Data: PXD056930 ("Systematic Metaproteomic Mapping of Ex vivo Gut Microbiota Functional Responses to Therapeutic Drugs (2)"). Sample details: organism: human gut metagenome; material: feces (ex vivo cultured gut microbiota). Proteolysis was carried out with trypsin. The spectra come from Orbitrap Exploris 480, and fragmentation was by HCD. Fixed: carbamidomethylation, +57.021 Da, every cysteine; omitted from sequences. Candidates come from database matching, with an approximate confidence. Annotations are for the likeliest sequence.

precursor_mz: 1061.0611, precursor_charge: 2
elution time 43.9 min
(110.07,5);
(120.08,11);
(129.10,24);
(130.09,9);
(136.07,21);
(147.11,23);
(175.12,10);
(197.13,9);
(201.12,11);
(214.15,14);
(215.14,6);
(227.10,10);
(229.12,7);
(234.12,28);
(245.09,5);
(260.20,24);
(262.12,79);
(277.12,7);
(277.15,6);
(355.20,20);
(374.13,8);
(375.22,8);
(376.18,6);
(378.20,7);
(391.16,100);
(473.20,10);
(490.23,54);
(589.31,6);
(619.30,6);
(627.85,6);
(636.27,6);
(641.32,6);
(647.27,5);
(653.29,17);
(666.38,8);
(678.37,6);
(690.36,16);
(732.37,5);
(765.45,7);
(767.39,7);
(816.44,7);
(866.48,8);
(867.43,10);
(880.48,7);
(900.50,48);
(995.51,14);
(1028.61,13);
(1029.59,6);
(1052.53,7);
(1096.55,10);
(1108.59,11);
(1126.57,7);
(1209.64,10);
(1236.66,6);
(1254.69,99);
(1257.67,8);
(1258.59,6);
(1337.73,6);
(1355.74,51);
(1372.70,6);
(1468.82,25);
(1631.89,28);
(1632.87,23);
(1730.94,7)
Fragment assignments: {"391.16": "b3", "1254.69": "y11", "262.12": "b2", "490.23": "b4", "1355.74": "y12", "900.50": "y8", "234.12": "a2", "1468.82": "y13", "260.20": "y2", "129.10": "y1-H2O", "147.11": "y1", "136.07": "imm(Y)", "355.20": "int PEK", "653.29": "b5", "690.36": "y6", "995.51": "y17-NH3^2", "1028.61": "y9", "120.08": "imm(F)", "201.12": "int TV", "227.10": "int PE", "867.43": "b7", "473.20": "b4-NH3", "197.13": "int LT-H2O", "130.09": "y1-NH3", "375.22": "y3", "666.38": "int PEKPIT", "374.13": "b3-NH3", "1052.53": "precursor-NH3^2", "277.12": "int FE", "1730.94": "y15", "378.20": "int YLT", "816.44": "b14^2", "229.12": "int EV", "589.31": "y5", "215.14": "int LT", "1236.66": "y11-H2O", "1337.73": "y12-H2O", "636.27": "b5-NH3", "627.85": "y11^2", "678.37": "y12^2", "376.18": "int FEV", "641.32": "int PITVDD", "277.15": "int YL", "245.09": "b2-NH3"}
Proposed peptides:
  NFEVYLTPEKPITVDDLK (prob. 99%)
Formula: C98H153N21O31; Theoretical neutral mass: 2120.1041 Da; Precursor error: +1.7 ppm; Bond coverage: 14 of 17; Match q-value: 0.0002; Measured neutral mass: 2120.108 Da; Order not shown by the fragments: N1-F2, P8-E9, P11-I12